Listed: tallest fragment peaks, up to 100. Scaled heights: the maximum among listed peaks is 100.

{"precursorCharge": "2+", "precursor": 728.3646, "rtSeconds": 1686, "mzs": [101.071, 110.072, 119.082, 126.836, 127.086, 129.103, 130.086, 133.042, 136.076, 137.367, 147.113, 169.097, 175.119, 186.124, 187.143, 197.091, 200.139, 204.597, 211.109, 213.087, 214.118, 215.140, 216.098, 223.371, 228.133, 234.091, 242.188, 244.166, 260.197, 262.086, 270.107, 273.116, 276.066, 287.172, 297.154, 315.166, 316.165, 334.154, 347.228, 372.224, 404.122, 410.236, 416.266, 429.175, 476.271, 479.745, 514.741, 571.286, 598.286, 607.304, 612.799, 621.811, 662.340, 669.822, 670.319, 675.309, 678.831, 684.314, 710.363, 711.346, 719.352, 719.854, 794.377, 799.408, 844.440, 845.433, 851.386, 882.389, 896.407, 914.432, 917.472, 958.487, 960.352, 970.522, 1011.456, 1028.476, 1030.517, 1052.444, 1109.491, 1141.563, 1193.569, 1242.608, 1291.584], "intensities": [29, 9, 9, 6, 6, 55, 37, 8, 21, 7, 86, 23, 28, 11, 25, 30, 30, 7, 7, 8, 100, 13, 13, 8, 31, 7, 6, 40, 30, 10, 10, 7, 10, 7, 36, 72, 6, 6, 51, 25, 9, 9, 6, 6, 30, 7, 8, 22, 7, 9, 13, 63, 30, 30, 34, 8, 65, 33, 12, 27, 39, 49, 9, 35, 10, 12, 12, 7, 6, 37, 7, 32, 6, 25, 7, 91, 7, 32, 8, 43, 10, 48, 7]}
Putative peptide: VNTLNDHWESLK - secure, 99%
Elemental formula: C64H98N18O21 | Error: -0.5 ppm | Matched intensity: 68% | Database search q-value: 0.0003 | Species: Psylliodes chrysocephalus | Observed mass: 1454.715 Da
Explained peaks: 110.072 [imm. H] | 129.103 [y1-H2O] | 130.086 [y1-NH3] | 147.113 [y1] | 186.124 [a2] | 187.143 [int(TL-CO)] | 197.091 [b2-NH3] | 200.139 [int(LN-CO)] | 214.118 [b2] | 215.140 [int(TL)] | 216.098 [int(NT)] | 228.133 [int(LN)] | 242.188 [y2-H2O] | 260.197 [y2] | 287.172 [a3] | 297.154 [b3-H2O] | 315.166 [b3] | 347.228 [y3] | 410.236 [b4-H2O] | 476.271 [y4] | 514.741 [y8^2] | 571.286 [y9^2] | 612.799 [y10-H2O^2] | 621.811 [y10^2] | 669.822 [y11-H2O^2] | 670.319 [y11-NH3^2] | 678.831 [y11^2] | 719.352 [p-H2O^2] | 719.854 [p-NH3^2] | 794.377 [b7] | 799.408 [y6] | 914.432 [y7] | 1011.456 [y8-NH3] | 1028.476 [y8] | 1109.491 [b9] | 1141.563 [y9] | 1242.608 [y10]

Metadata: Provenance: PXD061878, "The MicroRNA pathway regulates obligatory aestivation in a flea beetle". Source species: Psylliodes chrysocephalus. Experimental condition: material: whole body, adult females (pool of 4). Proteins were subjected to digestion with trypsin. Instrument and fragmentation method: Q Exactive, HCD.